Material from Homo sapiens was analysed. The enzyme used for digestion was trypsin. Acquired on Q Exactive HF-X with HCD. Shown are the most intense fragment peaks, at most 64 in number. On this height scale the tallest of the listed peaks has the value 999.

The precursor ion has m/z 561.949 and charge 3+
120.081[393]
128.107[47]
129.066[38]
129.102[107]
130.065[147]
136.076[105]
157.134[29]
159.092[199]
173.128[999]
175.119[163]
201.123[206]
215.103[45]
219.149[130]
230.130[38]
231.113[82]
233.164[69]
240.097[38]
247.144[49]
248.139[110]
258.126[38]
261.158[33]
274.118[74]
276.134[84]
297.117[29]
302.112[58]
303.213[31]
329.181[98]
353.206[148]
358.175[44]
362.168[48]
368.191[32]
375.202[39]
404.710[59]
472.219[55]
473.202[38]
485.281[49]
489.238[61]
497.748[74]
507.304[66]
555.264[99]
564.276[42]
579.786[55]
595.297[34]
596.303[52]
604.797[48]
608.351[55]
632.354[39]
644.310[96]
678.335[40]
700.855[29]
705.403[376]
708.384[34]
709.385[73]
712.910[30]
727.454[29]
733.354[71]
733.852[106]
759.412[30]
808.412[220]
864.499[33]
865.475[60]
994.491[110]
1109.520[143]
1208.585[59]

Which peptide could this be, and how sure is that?
SIQFVDWCPTGFKVG
Confidence: 90%

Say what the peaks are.
507.304 is y5 | 608.351 is y6 | 705.403 is y7 | 353.206 is y7^2 | 808.412 is y8 | 404.710 is y8^2 | 994.491 is y9 | 497.748 is y9^2 | 1109.520 is y10 | 555.264 is y10^2 | 1208.585 is y11 | 604.797 is y11^2 | 678.335 is y12^2 | 201.123 is b2 | 329.181 is b3 | 489.238 is y9-17^2 | 733.354 is y13-18^2 | 733.852 is y13-17^2 | 173.128 is a2 | 215.103 is int. VD | 247.144 is int. FV | 120.081 is imm F | 159.092 is imm W

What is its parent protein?
Tubulin alpha-1B chain (TUBA1B, P68363), residues 340 to 354; the same sequence is also encoded elsewhere (other genes: 1).

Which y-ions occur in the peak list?
y5, y6, y7, y8, y9, y10, y11 and y12.

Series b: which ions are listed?
b2 and b3.

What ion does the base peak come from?
The signal at m/z 173.128 corresponds to a2, namely the first 2 residues (SI), charge 1+, minus CO.